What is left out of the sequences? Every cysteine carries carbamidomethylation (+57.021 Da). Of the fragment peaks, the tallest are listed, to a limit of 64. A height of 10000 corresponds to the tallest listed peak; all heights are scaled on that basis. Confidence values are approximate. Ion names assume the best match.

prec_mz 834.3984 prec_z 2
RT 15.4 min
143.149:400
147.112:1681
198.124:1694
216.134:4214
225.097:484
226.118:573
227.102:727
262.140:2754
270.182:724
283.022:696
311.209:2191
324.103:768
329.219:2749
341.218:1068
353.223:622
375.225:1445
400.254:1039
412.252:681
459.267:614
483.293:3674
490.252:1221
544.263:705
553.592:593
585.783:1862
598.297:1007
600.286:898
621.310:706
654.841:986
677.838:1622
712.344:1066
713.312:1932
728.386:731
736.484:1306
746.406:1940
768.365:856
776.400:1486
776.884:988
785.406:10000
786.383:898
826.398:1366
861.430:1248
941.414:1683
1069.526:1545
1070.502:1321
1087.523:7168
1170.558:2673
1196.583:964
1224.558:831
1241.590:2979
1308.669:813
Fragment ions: y1 at 147.112 | y2 at 262.140 | y3 at 375.225 | y4 at 490.252 | y6 at 746.406 | y7 at 861.430 | y9 at 1087.523 | y9^2 at 544.263 | b2 at 216.134 | b3 at 329.219 | b4 at 400.254 | y6-H2O at 728.386 | y9-H2O at 1069.526 | y9-NH3 at 1070.502 | y10-H3PO4 at 1170.558 | y10-H3PO4^2 at 585.783 | y11-H3PO4 at 1241.590 | y11-H3PO4^2 at 621.310 | y12-H3PO4^2 at 677.838 | b2-H2O at 198.124 | b3-H2O at 311.209 | b5-H3PO4 at 483.293 | b11-H3PO4^2 at 598.297 | b12-H3PO4 at 1308.669 | b12-H3PO4^2 at 654.841 | p-H3PO4^2 at 785.406 | int PE at 227.102 | int PEDKQD at 713.312
Candidate sequences:
* SKLAT[Phospho]PEDKQDIDK - secure
Monoisotopic mass: 1666.7815 Da; Mass error: +0.4 ppm; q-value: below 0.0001; Organism: Mus musculus; Observed mass: 1666.782 Da

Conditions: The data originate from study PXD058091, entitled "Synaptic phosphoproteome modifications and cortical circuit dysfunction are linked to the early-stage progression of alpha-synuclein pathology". Organism of origin: Mus musculus. Sample details: strain: C57; material: sensorimotor cortex homogenate; treatment: alpha-synuclein preformed fibrils; time: 3 months post-injection; extract: phosphopeptide enrichment (PolyMAC). Protein cleavage by trypsin. Instrument: Orbitrap Fusion Lumos (fragmentation by HCD).